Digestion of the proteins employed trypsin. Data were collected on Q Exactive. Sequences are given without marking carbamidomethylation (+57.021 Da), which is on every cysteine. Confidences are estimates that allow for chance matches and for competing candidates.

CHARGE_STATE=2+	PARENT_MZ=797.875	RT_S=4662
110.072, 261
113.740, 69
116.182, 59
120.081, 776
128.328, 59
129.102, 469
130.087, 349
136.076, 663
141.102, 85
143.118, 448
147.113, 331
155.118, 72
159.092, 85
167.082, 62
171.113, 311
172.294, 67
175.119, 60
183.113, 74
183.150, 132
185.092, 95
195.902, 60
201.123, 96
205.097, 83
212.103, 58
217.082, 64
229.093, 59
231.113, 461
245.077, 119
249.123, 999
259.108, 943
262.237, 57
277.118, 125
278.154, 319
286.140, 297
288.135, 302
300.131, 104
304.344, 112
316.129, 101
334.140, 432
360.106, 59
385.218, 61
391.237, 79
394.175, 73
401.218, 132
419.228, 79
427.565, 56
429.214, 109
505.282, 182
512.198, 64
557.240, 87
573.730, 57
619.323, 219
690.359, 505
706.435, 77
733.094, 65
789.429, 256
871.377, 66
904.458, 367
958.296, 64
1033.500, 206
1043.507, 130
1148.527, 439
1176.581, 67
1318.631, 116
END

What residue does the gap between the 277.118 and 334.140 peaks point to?
Difference 57.022, in line with glycine (G) (residue mass 57.021).

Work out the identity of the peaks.
y(1) = 147.113, y(2) = 278.154, y(3) = 391.237, y(4) = 505.282, y(5) = 619.323, y(6) = 690.359, y(7) = 789.429, y(8) = 904.458, y(9) = 1033.500, y(10) = 1148.527, y(12) = 1318.631, b(2) = 277.118, b(3) = 334.140, y(1)-H2O = 129.102, y(1)-NH3 = 130.087, b(2)-H2O = 259.108, b(3)-H2O = 316.129, b(4)-H2O = 429.214, a(2) = 249.123, GL-CO internal = 143.118, GL internal = 171.113, FG internal = 205.097, DE-CO internal = 217.082, NN internal = 229.093, DE internal = 245.077, GLD internal = 286.140, ANN internal = 300.131, DEN(deam) internal = 360.106, imm(F) = 120.081

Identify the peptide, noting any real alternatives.
EFGLDEN(deam)VANNIMK - secure, 99%

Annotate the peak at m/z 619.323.
The peak at m/z 619.323 is y(5): the last 5 residues (NNIMK), charge 1+.

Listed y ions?
y1, y2, y3, y4, y5, y6, y7, y8, y9, y10 and y12.

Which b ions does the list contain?
b2 and b3.

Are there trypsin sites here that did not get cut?
None present.